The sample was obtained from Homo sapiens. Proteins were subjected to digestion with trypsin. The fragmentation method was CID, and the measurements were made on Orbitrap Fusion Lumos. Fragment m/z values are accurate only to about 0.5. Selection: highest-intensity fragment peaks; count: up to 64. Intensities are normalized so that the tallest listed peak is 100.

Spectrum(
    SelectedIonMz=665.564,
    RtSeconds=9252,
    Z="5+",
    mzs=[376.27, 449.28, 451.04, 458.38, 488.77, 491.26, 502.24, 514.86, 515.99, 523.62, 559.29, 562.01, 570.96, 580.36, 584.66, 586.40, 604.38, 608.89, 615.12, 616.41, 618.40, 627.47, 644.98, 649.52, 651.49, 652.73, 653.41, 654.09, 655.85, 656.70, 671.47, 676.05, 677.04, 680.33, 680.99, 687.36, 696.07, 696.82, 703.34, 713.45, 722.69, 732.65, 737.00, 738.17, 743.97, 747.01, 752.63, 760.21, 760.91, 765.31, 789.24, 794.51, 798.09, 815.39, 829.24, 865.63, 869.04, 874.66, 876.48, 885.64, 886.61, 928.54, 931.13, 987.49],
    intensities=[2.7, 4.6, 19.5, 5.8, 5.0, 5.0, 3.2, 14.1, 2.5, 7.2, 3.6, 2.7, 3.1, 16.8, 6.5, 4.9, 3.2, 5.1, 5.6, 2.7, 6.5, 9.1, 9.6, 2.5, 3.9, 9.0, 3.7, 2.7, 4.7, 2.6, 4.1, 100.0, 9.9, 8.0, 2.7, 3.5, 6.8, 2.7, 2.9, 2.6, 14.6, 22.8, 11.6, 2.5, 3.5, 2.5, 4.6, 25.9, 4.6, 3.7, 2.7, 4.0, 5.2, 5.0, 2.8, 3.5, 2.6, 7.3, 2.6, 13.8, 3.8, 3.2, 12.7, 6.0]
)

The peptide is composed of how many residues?
The peptide has 27 residues.

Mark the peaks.
y3 at 586.40, y9 2+ at 627.47, y10 2+ at 676.05, y11 2+ at 732.65, y17 3+ at 722.69, y18 3+ at 760.21, b11 2+ at 644.98, b13 2+ at 737.00, b16 2+ at 931.13

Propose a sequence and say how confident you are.
- (+229.16)-DGNASGTTLLEALDC(+57.02)ILPPTRPTDK(+229.16)PL	0.99

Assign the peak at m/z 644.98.
The annotation at m/z 644.98 is b11 2+, which stands for the first 11 residues (DGNASGTTLLE), charge 2+.

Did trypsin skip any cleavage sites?
Zero missed sites.

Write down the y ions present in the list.
y3, y9, y10, y11, y17 and y18.